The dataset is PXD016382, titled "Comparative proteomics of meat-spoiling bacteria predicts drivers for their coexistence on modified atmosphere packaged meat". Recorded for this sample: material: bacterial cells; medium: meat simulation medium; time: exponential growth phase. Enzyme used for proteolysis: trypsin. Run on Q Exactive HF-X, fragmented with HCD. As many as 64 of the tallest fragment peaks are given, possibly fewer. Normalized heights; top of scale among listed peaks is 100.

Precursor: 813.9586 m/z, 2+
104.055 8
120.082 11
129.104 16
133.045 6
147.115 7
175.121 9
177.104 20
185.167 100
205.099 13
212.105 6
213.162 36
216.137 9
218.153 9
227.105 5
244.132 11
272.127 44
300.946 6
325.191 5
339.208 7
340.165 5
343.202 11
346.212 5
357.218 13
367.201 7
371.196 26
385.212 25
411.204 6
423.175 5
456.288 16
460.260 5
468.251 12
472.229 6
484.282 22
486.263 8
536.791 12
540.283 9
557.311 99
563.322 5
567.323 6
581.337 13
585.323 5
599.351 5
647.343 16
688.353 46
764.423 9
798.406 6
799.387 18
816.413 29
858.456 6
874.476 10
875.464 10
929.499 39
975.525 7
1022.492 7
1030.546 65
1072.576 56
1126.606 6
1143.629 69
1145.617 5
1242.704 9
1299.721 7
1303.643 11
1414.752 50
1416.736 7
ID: VIN[Deamidated]GVLTLQMPNQAK (99%)
Modified residues: deamidation on N3
Chemical formula: C71H123N19O22S
Calculated mass: 1625.8811 Da
Error: +13.2 ppm
Cleavages seen: 14 of 14
Species: Leuconostoc gasicomitatum
Precursor neutral mass: 1625.903 Da
Order not shown by the fragments: none
Peaks accounted for: 104.055 = Imm-M; 129.104 = y1-H2O; 147.115 = y1; 185.167 = a2; 212.105 = internal PN; 213.162 = b2; 218.153 = y2; 272.127 = internal N[Deamidated]GV; 325.191 = internal TLQ-H2O; 340.165 = internal PNQ; 343.202 = internal TLQ; 346.212 = y3; 357.218 = a4; 367.201 = b4-H2O; 385.212 = b4; 411.204 = internal PNQA; 456.288 = a5; 460.260 = y4; 484.282 = b5; 540.283 = y5-NH3; 557.311 = y5; 688.353 = y6; 764.423 = y14++; 799.387 = y7-NH3; 816.413 = y7; 929.499 = y8; 1030.546 = y9; 1126.606 = y10-NH3; 1143.629 = y10; 1242.704 = y11; 1299.721 = y12; 1414.752 = y13